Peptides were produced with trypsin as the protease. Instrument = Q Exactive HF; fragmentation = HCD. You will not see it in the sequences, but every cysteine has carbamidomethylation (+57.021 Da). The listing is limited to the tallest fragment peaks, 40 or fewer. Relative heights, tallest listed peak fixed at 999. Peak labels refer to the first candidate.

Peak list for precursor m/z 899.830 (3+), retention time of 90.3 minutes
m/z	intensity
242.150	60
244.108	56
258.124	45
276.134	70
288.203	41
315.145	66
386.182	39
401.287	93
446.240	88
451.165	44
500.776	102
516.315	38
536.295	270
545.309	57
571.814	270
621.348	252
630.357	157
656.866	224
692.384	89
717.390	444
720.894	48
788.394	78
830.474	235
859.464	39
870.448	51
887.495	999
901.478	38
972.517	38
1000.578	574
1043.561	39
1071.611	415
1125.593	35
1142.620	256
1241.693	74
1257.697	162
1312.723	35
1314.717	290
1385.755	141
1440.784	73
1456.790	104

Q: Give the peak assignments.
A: internal AAV (242.150), internal GW (244.108), internal WA (258.124), internal FQ (276.134), y2 (288.203), internal AGW (315.145), internal AAGW (386.182), y3 (401.287), b4 (446.240), y4 (516.315), b5 (545.309), y5 (630.357), y6 (717.390), b7 (788.394), y7 (830.474), y8 (887.495), y9 (1000.578), y10 (1071.611), b11-NH3 (1125.593), b11 (1142.620), b12 (1241.693), y11 (1257.697), b13 (1312.723), y12 (1314.717), y13 (1385.755), b15 (1440.784), y14 (1456.790)

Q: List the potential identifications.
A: VAFQVENVLAAVAAGWALGISNDLIR (prob. 0.99)

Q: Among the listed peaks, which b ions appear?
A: b4, b5, b7, b11, b12, b13 and b15.

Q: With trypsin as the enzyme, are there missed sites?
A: Missed sites: 0.

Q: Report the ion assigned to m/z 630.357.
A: The ion at m/z 630.357 is y5, corresponding to the last 5 residues (NDLIR), charge 1+.